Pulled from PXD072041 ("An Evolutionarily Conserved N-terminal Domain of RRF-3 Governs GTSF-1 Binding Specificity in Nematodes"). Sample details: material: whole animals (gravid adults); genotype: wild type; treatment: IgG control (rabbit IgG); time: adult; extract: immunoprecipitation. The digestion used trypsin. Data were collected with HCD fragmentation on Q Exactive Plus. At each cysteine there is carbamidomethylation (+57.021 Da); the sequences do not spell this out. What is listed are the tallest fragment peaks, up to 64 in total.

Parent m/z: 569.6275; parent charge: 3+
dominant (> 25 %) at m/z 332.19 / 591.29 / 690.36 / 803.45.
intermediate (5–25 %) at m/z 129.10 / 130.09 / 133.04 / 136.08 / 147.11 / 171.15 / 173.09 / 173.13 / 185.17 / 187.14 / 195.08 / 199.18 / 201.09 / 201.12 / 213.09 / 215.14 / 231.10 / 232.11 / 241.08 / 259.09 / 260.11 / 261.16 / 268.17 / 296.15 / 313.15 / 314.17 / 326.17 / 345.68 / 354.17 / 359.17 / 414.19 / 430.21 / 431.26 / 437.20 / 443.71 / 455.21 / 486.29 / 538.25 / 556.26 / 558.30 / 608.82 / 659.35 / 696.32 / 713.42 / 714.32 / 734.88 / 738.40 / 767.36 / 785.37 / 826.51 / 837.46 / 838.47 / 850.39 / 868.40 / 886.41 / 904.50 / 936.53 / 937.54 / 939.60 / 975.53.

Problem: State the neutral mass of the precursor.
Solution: The calculation (m/z − 1.00728) × 3 returns 1705.861 Da.

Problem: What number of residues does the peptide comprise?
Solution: 16 residues long.

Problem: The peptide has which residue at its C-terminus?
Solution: Lysine, symbol K.

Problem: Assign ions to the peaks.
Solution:
| m/z | ion |
|---|---|
| 147.11 | y1 +K |
| 261.16 | y2 +N |
| 332.19 | y3 +A |
| 431.26 | y4 +V |
| 591.29 | y5 +C |
| 296.15 | y5 2+ |
| 690.36 | y6 +V |
| 345.68 | y6 2+ |
| 803.45 | y7 +I |
| 904.50 | y8 +T |
| 975.53 | y9 +A |
| 259.09 | b2 +EE |
| 129.10 | y1-H2O |
| 130.09 | y1-NH3 |
| 608.82 | y12-H2O 2+ |
| 659.35 | y13-H2O 2+ |
| 241.08 | b2-H2O |
| 354.17 | b3-H2O |
| 455.21 | b4-H2O |
| 556.26 | b5-H2O |
| 714.32 | b7-H2O |
| 785.37 | b8-H2O |
| 886.41 | b9-H2O |
| 231.10 | a2 |
| 173.09 | int. TA |
| 187.14 | int. LT-CO |
| 215.14 | int. LT |
| 232.11 | int. VC-CO |
| 260.11 | int. VC |
| 359.17 | int. VCV |
| 430.21 | int. VCVA |
| 133.04 | imm(C(cam)) |

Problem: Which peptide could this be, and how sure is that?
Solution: EELTTGTATIVCVANK
ID confidence: 99%